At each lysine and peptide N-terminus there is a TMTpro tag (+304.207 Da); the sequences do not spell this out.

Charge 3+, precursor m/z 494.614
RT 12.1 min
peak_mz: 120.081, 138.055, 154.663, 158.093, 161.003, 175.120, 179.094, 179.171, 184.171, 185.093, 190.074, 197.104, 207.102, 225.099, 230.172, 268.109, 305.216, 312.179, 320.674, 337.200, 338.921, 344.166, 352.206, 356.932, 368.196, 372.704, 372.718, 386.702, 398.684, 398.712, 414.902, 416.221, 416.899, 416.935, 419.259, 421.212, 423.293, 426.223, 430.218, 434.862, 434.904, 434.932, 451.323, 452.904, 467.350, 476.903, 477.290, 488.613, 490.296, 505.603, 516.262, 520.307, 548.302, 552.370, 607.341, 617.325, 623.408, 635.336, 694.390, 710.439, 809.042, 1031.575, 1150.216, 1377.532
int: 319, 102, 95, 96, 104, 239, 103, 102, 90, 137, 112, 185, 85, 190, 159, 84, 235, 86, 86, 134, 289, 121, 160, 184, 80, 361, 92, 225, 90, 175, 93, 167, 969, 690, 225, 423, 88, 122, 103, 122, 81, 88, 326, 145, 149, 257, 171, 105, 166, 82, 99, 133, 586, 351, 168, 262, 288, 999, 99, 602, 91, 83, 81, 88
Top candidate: NESHSATK
Assignment confidence: 99%
PTMs: only the fixed ones
Protein: A-kinase anchor protein 6 (Akap6, Q2VEB4)
Location: 747-754
Order taken from the database: none
Assignments: whole tag at 305.216, b4^2+ at 386.702, b1 at 419.259, b5-H2O^2+ at 421.212, b5^2+ at 430.218, y1 at 451.323, precursor-H2O^3+ at 488.613, b7^2+ at 516.262, a2 at 520.307, b2 at 548.302, y2 at 552.370, a3 at 607.341, b3-H2O at 617.325, y3 at 623.408, b3 at 635.336, y4 at 710.439

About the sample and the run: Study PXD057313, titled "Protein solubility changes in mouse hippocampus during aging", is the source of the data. This one is from Mus musculus. The sample: run type: fraction series; material: hippocampus; fraction: 34. Peptides were produced with trypsin as the protease. Measured on Orbitrap Exploris 480 (HCD).